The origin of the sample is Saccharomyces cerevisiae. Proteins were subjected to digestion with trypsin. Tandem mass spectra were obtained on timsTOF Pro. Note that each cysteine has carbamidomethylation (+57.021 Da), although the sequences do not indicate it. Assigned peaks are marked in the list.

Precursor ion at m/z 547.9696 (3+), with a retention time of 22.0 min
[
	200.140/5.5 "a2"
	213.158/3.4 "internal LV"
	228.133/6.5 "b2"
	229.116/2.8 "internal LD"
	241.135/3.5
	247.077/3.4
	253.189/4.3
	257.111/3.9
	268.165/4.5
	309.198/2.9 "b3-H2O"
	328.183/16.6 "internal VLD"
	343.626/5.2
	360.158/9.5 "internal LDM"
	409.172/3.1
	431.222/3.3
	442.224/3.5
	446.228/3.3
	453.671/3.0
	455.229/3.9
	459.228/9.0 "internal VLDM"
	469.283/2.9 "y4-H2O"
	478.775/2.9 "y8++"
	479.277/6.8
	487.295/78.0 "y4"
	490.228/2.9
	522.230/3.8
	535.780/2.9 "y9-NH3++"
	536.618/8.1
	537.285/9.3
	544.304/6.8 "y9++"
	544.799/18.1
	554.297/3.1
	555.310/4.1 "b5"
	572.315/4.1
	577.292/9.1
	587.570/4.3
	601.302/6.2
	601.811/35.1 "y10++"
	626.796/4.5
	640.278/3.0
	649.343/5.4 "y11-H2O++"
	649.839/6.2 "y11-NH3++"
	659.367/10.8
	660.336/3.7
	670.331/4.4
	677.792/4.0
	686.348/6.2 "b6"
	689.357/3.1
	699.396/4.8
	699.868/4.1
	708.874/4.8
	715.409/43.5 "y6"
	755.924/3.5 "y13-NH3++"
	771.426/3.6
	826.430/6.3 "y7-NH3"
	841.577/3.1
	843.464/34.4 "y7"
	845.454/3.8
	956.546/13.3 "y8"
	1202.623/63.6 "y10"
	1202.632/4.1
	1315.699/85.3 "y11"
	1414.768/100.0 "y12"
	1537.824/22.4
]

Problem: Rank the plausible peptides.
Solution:
* NLVLDMIQLDPSKR 99%

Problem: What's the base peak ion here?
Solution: The ion at m/z 1414.768 is y12, corresponding to the last 12 residues (VLDMIQLDPSKR), charge 1+.

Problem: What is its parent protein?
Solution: Serine/threonine-protein kinase VPS15 (VPS15, P22219), residues 272 to 285.